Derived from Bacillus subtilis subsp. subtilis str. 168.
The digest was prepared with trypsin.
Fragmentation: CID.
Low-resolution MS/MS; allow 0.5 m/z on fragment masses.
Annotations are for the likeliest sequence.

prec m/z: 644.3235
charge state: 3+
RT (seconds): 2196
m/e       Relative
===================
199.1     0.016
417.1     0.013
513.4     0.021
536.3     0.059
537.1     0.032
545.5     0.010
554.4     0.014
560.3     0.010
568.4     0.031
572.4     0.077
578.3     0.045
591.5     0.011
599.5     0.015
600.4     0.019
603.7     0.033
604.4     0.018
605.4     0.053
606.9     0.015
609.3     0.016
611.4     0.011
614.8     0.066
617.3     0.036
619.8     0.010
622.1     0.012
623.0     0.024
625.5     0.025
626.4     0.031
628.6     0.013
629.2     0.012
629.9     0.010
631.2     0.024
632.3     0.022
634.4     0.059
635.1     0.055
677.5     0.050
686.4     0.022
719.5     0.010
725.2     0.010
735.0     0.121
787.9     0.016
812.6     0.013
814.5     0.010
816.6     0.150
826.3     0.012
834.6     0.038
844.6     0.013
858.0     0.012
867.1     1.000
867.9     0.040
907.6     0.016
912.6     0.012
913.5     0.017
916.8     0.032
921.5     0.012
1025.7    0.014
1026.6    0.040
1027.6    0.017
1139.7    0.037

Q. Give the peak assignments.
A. y15 2+ = 867.1; y14 2+ = 816.6; y13 2+ = 735.0; y12 2+ = 677.5; b5 = 578.3; y11 2+ = 603.7; y10 2+ = 568.4

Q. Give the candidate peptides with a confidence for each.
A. VVTYDFARLM(+15.99)DGATEVK
Chance of being right: 99%

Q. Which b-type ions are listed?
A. b5.